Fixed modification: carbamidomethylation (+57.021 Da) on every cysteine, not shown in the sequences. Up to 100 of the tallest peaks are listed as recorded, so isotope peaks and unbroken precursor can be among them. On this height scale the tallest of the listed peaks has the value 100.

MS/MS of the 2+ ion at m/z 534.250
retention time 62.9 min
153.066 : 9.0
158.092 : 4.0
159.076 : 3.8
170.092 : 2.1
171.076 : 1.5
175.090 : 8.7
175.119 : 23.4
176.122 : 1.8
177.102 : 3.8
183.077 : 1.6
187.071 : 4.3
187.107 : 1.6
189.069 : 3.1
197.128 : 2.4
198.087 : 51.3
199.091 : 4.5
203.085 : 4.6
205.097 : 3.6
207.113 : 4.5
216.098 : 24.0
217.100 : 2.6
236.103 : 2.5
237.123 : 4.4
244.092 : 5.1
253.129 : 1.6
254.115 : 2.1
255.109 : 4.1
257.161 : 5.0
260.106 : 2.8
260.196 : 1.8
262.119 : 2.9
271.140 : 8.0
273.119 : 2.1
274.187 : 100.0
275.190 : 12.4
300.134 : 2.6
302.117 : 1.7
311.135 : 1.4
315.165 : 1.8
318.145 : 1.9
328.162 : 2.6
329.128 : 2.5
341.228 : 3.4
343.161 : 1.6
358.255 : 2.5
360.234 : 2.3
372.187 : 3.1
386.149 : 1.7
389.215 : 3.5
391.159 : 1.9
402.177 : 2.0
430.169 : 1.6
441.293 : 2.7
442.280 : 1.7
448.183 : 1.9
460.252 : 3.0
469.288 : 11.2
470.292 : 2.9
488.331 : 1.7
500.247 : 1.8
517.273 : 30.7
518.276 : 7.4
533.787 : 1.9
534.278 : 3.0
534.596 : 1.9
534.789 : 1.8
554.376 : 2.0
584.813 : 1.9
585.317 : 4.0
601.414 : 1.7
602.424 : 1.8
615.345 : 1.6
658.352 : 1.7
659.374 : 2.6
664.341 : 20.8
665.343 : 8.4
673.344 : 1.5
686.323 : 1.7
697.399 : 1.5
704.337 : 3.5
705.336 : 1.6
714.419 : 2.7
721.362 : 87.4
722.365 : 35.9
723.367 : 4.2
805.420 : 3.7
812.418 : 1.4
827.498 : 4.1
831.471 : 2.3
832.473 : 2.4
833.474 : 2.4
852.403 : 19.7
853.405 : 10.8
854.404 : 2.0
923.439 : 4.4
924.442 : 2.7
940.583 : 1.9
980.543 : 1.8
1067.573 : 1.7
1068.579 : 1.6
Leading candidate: GSAMGFGADVR
Conf.: confident
Modifications: none; Formula: C44H70N14O15S; Matched intensity: 78%; Bond coverage: 9 of 10; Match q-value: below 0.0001; From protein: ATP-dependent Clp protease ATP-binding subunit ClpX (clpX, Q5LUP9); Organism: Ruegeria pomeroyi; Neutral mass: 1066.485 Da; Order not shown by the fragments: G1-S2
Peak annotations: 158.092 y1-NH3; 159.076 internal SA; 175.090 internal AM-CO; 175.119 y1; 176.122 y1 M+1; 177.102 internal GF-CO; 187.071 internal AD; 189.069 internal MG; 198.087 b3-H2O; 199.091 b3-H2O M+1; 203.085 internal AM; 205.097 internal GF; 216.098 b3; 217.100 b3 M+1; 244.092 internal GAD; 257.161 y2-NH3; 260.106 internal AMG; 262.119 internal GFG; 274.187 y2; 275.190 y2 M+1; 329.128 b4-H2O; 343.161 internal GADV; 372.187 y3-NH3; 386.149 b5-H2O; 389.215 y3; 391.159 internal FGAD; 460.252 y4; 500.247 y5-NH3; 517.273 y5; 518.276 y5 M+1; 664.341 y6; 665.343 y6 M+1; 704.337 y7-NH3; 705.336 y7-NH3 M+1; 721.362 y7; 722.365 y7 M+1; 723.367 y7 M+2; 852.403 y8; 853.405 y8 M+1; 854.404 y8 M+2; 923.439 y9; 924.442 y9 M+1

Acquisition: Species listed for the study: Alteromonas macleodii and Ruegeria pomeroyi DSS-3. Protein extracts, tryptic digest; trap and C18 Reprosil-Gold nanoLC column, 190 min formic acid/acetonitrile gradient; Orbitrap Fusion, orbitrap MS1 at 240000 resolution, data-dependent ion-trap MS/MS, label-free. The sample: strain: DSS-3; material: cells; medium: glucose + acetate. Protease for the digest: trypsin. Instrument of acquisition: Orbitrap Fusion.